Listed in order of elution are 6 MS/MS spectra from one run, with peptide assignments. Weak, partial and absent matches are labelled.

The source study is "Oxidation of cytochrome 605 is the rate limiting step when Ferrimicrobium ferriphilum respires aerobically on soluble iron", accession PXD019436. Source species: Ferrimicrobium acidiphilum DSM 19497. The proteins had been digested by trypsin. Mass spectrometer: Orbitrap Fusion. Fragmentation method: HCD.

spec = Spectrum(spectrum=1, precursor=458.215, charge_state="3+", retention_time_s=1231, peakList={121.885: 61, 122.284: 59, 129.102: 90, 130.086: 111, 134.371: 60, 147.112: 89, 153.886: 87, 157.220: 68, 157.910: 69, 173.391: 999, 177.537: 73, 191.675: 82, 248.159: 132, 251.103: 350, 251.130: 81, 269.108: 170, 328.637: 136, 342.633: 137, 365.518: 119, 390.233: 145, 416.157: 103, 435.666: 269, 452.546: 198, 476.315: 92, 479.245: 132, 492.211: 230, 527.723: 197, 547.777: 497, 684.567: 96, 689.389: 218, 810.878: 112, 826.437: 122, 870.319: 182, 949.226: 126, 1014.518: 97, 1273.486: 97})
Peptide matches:
1. DYHMHGEIAATK 99%
Modified residues: none
Chemical formula: C59H89N17O19S
Monoisotopic mass: 1371.6241 Da
Assigned peaks: 129.102 -> y(1)-H2O, 130.086 -> y(1)-NH3, 147.112 -> y(1), 248.159 -> y(2), 251.103 -> a(2), 269.108 -> internal HM, 342.633 -> b(5)^2, 365.518 -> y(10)^3, 390.233 -> y(4), 416.157 -> b(3), 435.666 -> b(7)^2, 452.546 -> p-NH3^3, 479.245 -> y(9)^2, 492.211 -> b(8)^2, 527.723 -> b(9)^2, 547.777 -> y(10)^2, 689.389 -> y(7), 826.437 -> y(8), 870.319 -> b(7)

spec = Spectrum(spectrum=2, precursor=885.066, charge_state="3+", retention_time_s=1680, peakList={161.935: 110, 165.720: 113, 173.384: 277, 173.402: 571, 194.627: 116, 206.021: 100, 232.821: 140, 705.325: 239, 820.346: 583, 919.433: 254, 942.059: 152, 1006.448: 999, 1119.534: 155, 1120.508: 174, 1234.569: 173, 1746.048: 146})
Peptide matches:
1. GKNINAM[Oxidation]QLDTGC[Carbamidomethyl]DISVDDDGSVGR 60%
2. another sequence or form 40%
Assigned peaks: 705.325 -> y(7), 820.346 -> y(8), 1006.448 -> y(10), 1119.534 -> y(11), 1234.569 -> y(12)

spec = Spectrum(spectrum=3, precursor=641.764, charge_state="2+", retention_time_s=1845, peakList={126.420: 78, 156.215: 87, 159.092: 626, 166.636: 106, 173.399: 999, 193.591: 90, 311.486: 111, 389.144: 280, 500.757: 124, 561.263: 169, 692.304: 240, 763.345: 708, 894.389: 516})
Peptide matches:
1. SDWMAMEQER 90%
Modified residues: none
Chemical formula: C52H79N15O19S2
Monoisotopic mass: 1281.5118 Da
Assigned peaks: 159.092 -> immonium W, 389.144 -> b(3), 561.263 -> y(4), 692.304 -> y(5), 763.345 -> y(6), 894.389 -> y(7)

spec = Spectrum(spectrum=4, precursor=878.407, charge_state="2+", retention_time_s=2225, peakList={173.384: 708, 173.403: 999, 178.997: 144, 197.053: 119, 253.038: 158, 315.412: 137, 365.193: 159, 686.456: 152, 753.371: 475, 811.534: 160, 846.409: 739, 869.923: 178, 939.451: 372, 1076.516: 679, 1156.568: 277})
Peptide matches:
1. GTFNM[Oxidation]IHWAASYWR 60%
2. another sequence or form 40%
Assigned peaks: 753.371 -> y(6), 846.409 -> p-CH4SO^2, 939.451 -> y(7), 1076.516 -> y(8)

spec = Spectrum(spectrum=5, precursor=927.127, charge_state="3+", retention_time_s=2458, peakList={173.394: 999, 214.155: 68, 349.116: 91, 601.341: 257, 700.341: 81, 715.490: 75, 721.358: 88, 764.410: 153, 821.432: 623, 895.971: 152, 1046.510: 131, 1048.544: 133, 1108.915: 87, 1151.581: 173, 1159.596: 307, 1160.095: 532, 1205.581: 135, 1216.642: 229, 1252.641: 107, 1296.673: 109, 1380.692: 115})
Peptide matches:
1. TSC[Carbamidomethyl]IGDVVVHQLAFGM[Oxidation]NLGYGAAINR 90%
Modified residues: carbamidomethylation on C3 and oxidation on M16
Chemical formula: C120H191N35O37S2
Monoisotopic mass: 2778.3582 Da
Assigned peaks: 349.116 -> b(3), 601.341 -> y(6), 700.341 -> y(13)^2, 764.410 -> y(7), 821.432 -> y(8), 1048.544 -> y(10), 1159.596 -> y(22)^2, 1160.095 -> y(22)^2 M+1, 1380.692 -> b(13)

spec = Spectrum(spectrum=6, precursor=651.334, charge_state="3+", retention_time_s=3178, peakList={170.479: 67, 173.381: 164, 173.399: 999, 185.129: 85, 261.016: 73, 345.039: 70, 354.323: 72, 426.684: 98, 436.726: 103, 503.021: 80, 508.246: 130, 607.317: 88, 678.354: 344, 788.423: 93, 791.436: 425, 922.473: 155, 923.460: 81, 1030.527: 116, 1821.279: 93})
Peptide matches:
1. LAELDVFNQMLAVMETK 90%
Modified residues: none
Chemical formula: C86H142N20O27S2
Monoisotopic mass: 1950.9795 Da
Assigned peaks: 185.129 -> b(2), 508.246 -> y(4), 607.317 -> y(5), 678.354 -> y(6), 788.423 -> b(7), 791.436 -> y(7), 922.473 -> y(8), 1030.527 -> b(9)